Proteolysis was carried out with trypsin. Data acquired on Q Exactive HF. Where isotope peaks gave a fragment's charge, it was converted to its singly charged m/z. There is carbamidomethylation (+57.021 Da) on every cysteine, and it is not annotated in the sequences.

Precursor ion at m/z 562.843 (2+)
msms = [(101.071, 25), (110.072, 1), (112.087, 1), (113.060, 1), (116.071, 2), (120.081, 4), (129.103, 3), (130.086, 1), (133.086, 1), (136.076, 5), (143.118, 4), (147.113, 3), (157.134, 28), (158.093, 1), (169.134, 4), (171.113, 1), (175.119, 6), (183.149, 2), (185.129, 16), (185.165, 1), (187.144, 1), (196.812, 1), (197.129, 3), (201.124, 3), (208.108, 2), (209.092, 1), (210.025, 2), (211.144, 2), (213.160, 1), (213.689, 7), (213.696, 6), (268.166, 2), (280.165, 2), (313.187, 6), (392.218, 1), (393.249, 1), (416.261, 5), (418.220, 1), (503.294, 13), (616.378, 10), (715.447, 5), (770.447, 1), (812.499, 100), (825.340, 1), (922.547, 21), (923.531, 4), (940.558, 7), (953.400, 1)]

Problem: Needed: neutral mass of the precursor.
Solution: First m/z − 1.00728, then × 2: 1123.671 Da.

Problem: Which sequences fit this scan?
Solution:
  AIQPVLSGLAR (confident, 99%)

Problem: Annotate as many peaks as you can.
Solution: 175.119: y1, 416.261: y4, 503.294: y5, 616.378: y6, 715.447: y7, 812.499: y8, 940.558: y9, 185.129: b2, 313.187: b3, 158.093: y1-NH3, 922.547: y9-H2O, 923.531: y9-NH3, 157.134: a2, 143.118: int GL-CO, 169.134: int PV-CO, 171.113: int GL, 185.165: int VL-CO, 197.129: int PV, 201.124: int LS, 213.160: int VL, 101.071: immonium Q, 112.087: immonium R-NH3

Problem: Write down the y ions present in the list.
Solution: y1, y4, y5, y6, y7, y8 and y9.

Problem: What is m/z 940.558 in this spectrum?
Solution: mz=940.558; ion=y9; description=the last 9 residues (QPVLSGLAR), charge 1+

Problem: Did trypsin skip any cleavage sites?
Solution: It has none.